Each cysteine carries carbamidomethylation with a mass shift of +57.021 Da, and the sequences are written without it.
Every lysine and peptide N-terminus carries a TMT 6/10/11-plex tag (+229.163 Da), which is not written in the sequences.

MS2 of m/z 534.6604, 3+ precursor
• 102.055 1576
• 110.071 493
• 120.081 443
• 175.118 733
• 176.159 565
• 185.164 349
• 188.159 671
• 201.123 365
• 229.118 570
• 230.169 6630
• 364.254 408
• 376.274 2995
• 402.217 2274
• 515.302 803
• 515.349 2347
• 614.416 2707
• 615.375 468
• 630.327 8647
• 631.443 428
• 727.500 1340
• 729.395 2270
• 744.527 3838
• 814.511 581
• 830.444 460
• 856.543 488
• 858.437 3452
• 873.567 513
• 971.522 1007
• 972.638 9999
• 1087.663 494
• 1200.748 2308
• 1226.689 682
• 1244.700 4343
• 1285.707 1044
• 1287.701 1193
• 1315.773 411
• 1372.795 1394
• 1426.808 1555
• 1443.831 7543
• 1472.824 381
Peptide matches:
* GLDDIDLAALK, fair, 70%
Observed mass: 1600.959 Da
Peak assignments:
| m/z | ion |
|---|---|
| 972.638 | y7 |
| 630.327 | b4 |
| 230.169 | cleaved tag |
| 744.527 | y5 |
| 858.437 | b6 |
| 376.274 | y1 |
| 614.416 | y4-NH3 |
| 727.500 | y5-NH3 |
| 971.522 | b7 |
| 515.302 | b3 |
| 1226.689 | b10 |
| 229.118 | int. LD |
| 1087.663 | y8 |
| 830.444 | a6 |
| 631.443 | y4 |
| 1315.773 | y10 |
| 364.254 | y5-NH3 2+ |
| 201.123 | int. LD-CO |

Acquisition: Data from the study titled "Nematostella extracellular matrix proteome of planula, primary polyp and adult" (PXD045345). The sample analysed here came from Nematostella vectensis. Sample conditions: material: decellularized mesoglea (extracellular matrix). Digestion enzyme: trypsin. Acquisition was done on Q Exactive.